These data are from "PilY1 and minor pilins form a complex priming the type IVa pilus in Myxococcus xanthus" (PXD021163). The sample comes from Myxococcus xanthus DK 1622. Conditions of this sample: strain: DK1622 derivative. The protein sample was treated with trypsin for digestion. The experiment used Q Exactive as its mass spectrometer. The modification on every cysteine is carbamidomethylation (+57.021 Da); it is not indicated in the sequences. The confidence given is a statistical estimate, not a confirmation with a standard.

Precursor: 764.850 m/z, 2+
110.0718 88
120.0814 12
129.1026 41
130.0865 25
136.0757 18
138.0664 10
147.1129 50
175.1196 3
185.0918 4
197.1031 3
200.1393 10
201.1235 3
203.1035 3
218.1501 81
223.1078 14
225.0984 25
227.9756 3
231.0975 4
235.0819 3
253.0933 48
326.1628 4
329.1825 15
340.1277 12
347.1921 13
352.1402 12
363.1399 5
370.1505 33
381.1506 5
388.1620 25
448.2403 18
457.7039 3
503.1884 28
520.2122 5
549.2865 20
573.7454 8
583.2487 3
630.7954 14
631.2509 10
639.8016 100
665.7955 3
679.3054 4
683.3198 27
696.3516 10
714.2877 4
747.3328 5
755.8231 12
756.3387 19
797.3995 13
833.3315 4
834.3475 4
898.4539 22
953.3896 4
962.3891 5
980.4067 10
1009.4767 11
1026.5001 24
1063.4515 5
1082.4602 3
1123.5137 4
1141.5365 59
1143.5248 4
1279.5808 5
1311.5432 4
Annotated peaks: 147.11 -> y1; 218.15 -> y2; 347.19 -> y3; 448.24 -> y4; 549.29 -> y5; 696.35 -> y6; 797.40 -> y7; 898.45 -> y8; 1026.50 -> y9; 1141.54 -> y10; 639.80 -> y11 2+; 683.32 -> y12 2+; 388.16 -> b3; 503.19 -> b4; 631.25 -> b5; 833.33 -> b7; 980.41 -> b8; 1311.54 -> b11; 129.10 -> y1-H2O; 130.09 -> y1-NH3; 200.14 -> y2-H2O; 201.12 -> y2-NH3; 329.18 -> y3-H2O; 1009.48 -> y9-NH3; 1123.51 -> y10-H2O; 630.80 -> y11-H2O 2+; 370.15 -> b3-H2O; 714.29 -> b6-H2O; 962.39 -> b8-H2O; 1063.45 -> b9-H2O; 583.25 -> b10-NH3 2+; 223.11 -> a2; 756.34 -> prec-NH3 2+; 185.09 -> internal TT-H2O; 197.10 -> internal SH-CO; 203.10 -> internal TT; 225.10 -> internal SH; 231.10 -> internal TE; 253.09 -> internal HD; 340.13 -> internal SHD; 381.15 -> internal HDQ; 110.07 -> immonium H; 120.08 -> immonium F; 136.08 -> immonium Y
What it could be:
1. YSHDQTTFTTEAK | 99%
Calculated mass: 1527.6842 Da | Matched intensity: 91% | Bonds covered: 12 of 12 | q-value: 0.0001 | From protein: Conserved domain protein (MXAN_0751, Q1DEA6)